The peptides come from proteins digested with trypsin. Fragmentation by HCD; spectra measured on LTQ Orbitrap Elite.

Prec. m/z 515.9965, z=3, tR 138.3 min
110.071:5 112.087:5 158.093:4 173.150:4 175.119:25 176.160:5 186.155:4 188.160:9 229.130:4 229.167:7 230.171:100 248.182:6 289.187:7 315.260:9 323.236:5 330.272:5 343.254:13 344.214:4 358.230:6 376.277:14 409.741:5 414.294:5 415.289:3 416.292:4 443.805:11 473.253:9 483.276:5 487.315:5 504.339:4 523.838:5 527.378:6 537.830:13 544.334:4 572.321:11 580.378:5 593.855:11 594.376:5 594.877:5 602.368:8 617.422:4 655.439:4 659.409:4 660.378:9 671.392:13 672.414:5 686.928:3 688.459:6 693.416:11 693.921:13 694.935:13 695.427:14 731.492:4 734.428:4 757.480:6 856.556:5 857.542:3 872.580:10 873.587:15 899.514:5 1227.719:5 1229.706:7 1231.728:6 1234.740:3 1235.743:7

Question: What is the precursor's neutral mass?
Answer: Take the m/z, subtract 1.00728, multiply what remains by 3, and you get 1544.968 Da.

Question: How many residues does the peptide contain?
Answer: 10 amino acid residues.

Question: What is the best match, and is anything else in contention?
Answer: (tmt)-LTTDGK(tmt)LIAR
Reliability: 0.99
Competing matches: none

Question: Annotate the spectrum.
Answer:
* 112.087 = R-NH3 immonium
* 158.093 = y1-NH3
* 175.119 = y1
* 229.130 = y2-NH3
* 230.171 = whole tag
* 315.260 = a1
* 343.254 = b1
* 415.289 = y5^2
* 443.805 = y6^2
* 537.830 = b6^2
* 593.855 = y9-NH3^2
* 594.376 = b7^2
* 594.877 = b7^2 iso1
* 602.368 = y9^2
* 660.378 = b4

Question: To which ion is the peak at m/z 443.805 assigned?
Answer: The peak at m/z 443.805 belongs to y6^2, i.e. the last 6 residues (GKLIAR), charge 2+.